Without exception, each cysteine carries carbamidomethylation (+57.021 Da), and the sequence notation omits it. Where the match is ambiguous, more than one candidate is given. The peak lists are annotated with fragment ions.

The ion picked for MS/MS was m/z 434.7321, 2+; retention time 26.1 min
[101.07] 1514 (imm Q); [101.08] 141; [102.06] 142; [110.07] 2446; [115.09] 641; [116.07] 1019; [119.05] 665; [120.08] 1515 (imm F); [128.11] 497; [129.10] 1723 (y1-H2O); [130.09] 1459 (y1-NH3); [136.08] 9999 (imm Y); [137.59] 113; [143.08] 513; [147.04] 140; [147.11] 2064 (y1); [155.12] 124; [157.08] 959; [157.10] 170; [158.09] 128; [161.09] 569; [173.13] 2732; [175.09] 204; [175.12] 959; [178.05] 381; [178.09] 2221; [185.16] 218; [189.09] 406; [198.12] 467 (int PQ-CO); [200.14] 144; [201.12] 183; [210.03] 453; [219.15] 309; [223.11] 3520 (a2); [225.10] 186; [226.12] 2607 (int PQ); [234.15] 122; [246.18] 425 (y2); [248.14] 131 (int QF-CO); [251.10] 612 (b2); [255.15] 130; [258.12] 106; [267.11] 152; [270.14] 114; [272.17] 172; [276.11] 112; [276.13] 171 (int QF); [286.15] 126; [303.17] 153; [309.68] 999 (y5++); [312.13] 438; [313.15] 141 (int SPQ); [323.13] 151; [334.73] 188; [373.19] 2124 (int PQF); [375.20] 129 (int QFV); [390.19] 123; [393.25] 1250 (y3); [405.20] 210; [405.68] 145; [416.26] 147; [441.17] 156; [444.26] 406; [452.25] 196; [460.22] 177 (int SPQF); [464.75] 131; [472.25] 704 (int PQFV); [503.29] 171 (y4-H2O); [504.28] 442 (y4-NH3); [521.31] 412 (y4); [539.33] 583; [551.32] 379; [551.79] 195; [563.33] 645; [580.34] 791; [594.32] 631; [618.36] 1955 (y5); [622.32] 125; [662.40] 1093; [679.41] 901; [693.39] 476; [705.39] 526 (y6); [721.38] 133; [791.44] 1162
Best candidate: YSPQFVK, 99%
Mods: none | Monoisotopic mass: 867.4491 Da | Precursor mass error: +0.7 ppm | Intensity explained: 56% | Bonds covered: 6 of 6 | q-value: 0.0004 | Species: Homo sapiens | Stretches of unproven order: none

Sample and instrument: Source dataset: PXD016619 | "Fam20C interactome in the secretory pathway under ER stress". Sample: Homo sapiens. Sample details: strain: HepG2; material: cells; genotype: FLAG-tagged Fam20C overexpression; extract: anti-FLAG immunoprecipitation, in-gel digest. Protease: trypsin. Acquisition: HCD on Q Exactive.